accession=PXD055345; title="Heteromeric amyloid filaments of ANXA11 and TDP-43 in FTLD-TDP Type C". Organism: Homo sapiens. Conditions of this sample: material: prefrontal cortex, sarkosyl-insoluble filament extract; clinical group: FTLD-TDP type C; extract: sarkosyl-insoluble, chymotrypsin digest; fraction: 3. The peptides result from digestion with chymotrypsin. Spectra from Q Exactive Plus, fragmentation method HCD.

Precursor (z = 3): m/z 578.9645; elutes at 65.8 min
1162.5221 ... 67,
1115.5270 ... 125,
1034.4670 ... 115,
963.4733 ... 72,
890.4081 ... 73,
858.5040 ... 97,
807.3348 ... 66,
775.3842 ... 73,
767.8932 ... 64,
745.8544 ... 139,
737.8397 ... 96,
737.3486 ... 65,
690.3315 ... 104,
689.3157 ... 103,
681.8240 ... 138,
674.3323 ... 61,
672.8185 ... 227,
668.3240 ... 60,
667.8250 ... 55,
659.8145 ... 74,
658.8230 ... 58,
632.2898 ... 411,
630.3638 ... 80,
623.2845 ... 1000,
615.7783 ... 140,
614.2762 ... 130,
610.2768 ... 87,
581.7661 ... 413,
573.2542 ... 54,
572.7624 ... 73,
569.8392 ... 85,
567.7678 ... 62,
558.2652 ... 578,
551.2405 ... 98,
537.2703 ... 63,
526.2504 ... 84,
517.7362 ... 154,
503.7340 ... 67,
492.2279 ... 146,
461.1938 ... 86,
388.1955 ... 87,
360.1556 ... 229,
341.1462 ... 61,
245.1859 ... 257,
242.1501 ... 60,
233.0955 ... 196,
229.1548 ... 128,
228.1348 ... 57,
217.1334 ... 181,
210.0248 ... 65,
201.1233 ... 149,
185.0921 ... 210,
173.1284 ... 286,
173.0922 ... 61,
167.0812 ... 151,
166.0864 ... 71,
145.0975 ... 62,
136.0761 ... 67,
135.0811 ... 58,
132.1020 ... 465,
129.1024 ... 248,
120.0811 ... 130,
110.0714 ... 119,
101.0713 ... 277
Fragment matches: 101.0713 Q immonium; 110.0714 H immonium; 132.1020 y1+; 145.0975 a2+; 173.0922 b2+; 173.1284 int(TV-CO); 201.1233 int(TV); 228.1348 int(NL); 242.1501 int(LQ); 245.1859 y2+; 461.1938 b9++; 517.7362 b10++; 572.7624 b11-H2O++; 573.2542 b11-NH3++; 581.7661 b11++; 623.2845 b12-H2O++; 632.2898 b12++; 672.8185 b13-H2O++; 681.8240 b13++; 745.8544 b14++; 807.3348 b8+; 1034.4670 b10+; 1162.5221 b11+
Shortlist:
1. ATSTDHGHNLQTVQLL [firm, 99%]
Elemental formula: C73H119N23O26 | Calculated mass: 1733.8697 Da | Mass error: +1.2 ppm | Intensity explained: 50% | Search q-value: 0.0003 | Measured neutral mass: 1733.872 Da | Residues the ladder does not order: A1-T2, S3-H8